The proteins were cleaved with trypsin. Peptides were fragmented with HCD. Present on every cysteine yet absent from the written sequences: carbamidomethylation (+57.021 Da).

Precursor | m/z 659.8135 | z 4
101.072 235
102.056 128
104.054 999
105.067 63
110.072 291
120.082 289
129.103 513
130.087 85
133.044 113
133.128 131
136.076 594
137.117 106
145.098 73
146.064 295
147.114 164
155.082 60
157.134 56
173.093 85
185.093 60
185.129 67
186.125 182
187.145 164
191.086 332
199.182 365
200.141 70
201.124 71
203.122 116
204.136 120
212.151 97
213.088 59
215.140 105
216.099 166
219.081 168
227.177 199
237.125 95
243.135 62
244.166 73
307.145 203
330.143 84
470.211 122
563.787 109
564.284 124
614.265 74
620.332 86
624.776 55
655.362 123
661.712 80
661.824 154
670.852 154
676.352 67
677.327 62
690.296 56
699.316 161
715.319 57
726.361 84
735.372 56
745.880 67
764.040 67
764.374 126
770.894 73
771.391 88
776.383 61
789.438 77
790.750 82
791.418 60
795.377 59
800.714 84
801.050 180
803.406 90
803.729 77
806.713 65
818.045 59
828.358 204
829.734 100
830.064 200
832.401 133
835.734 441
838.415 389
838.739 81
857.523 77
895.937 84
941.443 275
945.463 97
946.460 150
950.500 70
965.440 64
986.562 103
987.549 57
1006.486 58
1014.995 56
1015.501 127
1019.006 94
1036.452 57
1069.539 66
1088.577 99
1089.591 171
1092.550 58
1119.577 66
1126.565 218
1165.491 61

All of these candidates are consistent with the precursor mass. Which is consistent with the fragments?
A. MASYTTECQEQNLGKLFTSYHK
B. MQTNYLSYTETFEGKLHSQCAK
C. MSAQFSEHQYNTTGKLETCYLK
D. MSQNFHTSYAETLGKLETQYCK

D, that is, MSQNFHTSYAETLGKLETQYCK.

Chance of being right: 0.99
Peak annotations:
147.114: y1
307.145: y2
470.211: y3
699.316: y5
828.358: y6
941.443: y7
1069.539: y8
1126.565: y9
563.787: y9²⁺
620.332: y10²⁺
670.852: y11²⁺
735.372: y12²⁺
770.894: y13²⁺
895.937: y15²⁺
946.460: y16²⁺
1014.995: y17²⁺
764.040: y19³⁺
806.713: y20³⁺
835.734: y21³⁺
219.081: b2
129.103: y1-H2O
130.087: y1-NH3
726.361: y12-H2O²⁺
1006.486: y17-NH3²⁺
690.296: b12-H2O²⁺
191.086: a2
186.125: int GK
187.145: int TL-CO
215.140: int TL
216.099: int SQ
243.135: int LE
330.143: int SQN
101.072: Q immonium
102.056: E immonium
104.054: M immonium
110.072: H immonium
120.082: F immonium
133.044: C(cam) immonium
136.076: Y immonium
564.284: y9²⁺+i
764.374: y19³⁺+i
771.391: y13²⁺+i
1015.501: y17²⁺+i